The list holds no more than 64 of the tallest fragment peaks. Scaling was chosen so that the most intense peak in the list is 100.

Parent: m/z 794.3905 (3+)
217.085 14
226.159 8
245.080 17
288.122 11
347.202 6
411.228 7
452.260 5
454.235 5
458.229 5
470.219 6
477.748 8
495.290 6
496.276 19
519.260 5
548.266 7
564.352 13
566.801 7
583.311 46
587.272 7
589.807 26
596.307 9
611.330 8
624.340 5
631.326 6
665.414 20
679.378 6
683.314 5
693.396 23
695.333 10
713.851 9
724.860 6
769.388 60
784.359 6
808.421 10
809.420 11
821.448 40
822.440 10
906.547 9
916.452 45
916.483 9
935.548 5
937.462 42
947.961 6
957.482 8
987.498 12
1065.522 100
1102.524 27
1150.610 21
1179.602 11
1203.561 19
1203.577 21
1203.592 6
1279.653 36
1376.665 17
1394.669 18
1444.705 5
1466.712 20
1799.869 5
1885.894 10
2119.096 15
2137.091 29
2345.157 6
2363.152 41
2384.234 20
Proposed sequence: DEPKPQLEQLTDAFWSYVSK, 0.99
PTMs: none
Formula: C109H161N25O35
Error: -3.8 ppm
Bonds covered: 13 of 19
Measured neutral mass: 2380.150 Da
Specificity: one end was not made by the enzyme
Residues the ladder does not order: D1-E2, P3-K4, P5-Q6, Y17-K20
Matched peaks: a2+ 217.09 | b2+ 245.08 | b4+ 470.22 | y4+ 496.28 | internal-PKPQL 564.35 | y5+ 583.31 | b10++ 589.81 | internal-PQLEQ 596.31 | b11-H2O++ 631.33 | internal-PKPQLE 693.40 | b6+ 695.33 | y12-H2O++ 713.85 | b13-NH3++ 724.86 | y6+ 769.39 | b7+ 808.42 | y7+ 916.45 | b8+ 937.46 | y16-NH3++ 947.96 | y8+ 987.50 | b9+ 1065.52 | y9+ 1102.52 | y10+ 1203.56 | b11+ 1279.65 | b12-H2O+ 1376.67 | b12+ 1394.67 | y12+ 1444.71 | b16+ 1885.89 | y18-H2O+ 2119.10 | y18+ 2137.09

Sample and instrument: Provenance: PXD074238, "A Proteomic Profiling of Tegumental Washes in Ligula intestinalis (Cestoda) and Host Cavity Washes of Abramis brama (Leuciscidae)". Cleaved with trypsin. The mass spectrometer used for acquisition was timsTOF Pro.